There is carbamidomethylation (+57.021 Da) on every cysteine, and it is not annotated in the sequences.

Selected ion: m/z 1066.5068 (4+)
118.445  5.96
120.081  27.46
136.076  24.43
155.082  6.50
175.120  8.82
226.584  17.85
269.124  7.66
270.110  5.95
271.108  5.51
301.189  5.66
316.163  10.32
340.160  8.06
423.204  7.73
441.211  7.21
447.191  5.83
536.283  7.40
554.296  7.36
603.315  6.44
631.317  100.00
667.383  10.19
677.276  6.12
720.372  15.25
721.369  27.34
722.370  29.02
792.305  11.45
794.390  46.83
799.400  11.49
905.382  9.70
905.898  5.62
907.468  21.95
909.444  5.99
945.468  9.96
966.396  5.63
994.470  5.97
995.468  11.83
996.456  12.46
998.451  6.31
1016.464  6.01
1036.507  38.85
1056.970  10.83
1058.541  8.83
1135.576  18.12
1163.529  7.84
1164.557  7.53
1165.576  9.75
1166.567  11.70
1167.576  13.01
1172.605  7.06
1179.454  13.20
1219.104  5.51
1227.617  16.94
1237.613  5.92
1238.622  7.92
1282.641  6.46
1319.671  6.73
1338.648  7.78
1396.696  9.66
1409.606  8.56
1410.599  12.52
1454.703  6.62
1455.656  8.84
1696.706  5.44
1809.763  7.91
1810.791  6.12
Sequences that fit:
- LAYGPEPAGCFSGDCNIPGNATLLYDINFVEIYPGSNTR | high
Chemical formula: C189H280N48O61S2 | Theoretical neutral mass: 4261.9725 Da | Share of listed intensity explained: 53% | Backbone bonds with an ion: 14 of 38 | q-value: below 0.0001 | Source protein: Photosynthetic NDH subunit of lumenal location 4, chloroplastic (PNSL4, Q9SCY3) | Species: Arabidopsis thaliana | Observed mass: 4261.998 Da | Order not fixed by the main ion series: L1-E6, P7-A8, G9-C10, S12-N16, P18-I27, P34-T38
Fragment assignments: {"b6": 631.317, "y7": 794.390, "y9": 1036.507, "imm(F)": 120.081, "imm(Y)": 136.076, "y8": 907.468, "y10": 1135.576, "y22++": 1227.617, "b8": 799.400, "y6++": 316.163, "y12": 1396.696, "y1": 175.120, "internal PGNA": 340.160, "b17": 1809.763, "b11": 1163.529, "internal PGN": 269.124, "internal PGNATL": 554.296, "internal PGNAT": 441.211, "internal GP": 155.082, "y11": 1282.641, "a6": 603.315, "b10-H2O": 998.451, "b10": 1016.464, "internal YGPE": 447.191, "y22-NH3++": 1219.104, "b16": 1696.706}

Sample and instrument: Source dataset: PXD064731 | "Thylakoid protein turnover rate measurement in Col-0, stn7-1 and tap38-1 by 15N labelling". Sample organism: Arabidopsis thaliana. Sample details: strain: Col-0; genotype: wild type; treatment: 15N metabolic labelling. Proteolysis: trypsin. Fragmentation: HCD; instrument: Orbitrap Exploris 240.